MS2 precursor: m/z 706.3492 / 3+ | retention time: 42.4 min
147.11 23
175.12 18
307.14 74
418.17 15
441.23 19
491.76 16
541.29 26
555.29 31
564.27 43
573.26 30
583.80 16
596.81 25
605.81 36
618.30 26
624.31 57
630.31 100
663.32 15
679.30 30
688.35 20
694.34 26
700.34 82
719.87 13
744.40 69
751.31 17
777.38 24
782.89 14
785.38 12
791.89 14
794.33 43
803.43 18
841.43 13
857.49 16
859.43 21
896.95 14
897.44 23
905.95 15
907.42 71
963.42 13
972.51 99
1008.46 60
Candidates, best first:
1) IDYRPVIDHTLDDKEC(cam)K, 99%
PTMs: carbamidomethylation on C16
Formula: C91H145N25O31S
Calculated mass: 2116.0259 Da
Explained intensity: 74%
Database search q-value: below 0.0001
Observed mass: 2116.026 Da
Fragment annotation:
147.11 y1
307.14 y2
418.17 y3-H2O
555.29 b9^2
564.27 y4
573.26 y9^2
596.81 b10-H2O^2
605.81 b10^2
630.31 y15^3
679.30 y5
700.34 parent-H2O^3
719.87 b12^2
744.40 b6
777.38 b13^2
785.38 y13^2
794.33 y6
841.43 b14^2
857.49 b7
896.95 b15-H2O^2
897.44 b15-NH3^2
905.95 b15^2
907.42 y7
972.51 b8
1008.46 y8

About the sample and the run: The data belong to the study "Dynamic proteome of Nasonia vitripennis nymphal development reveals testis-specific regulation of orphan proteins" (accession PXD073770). Taxonomy: Nasonia vitripennis. The peptides come from proteins digested with trypsin. Instrument: Q Exactive HF.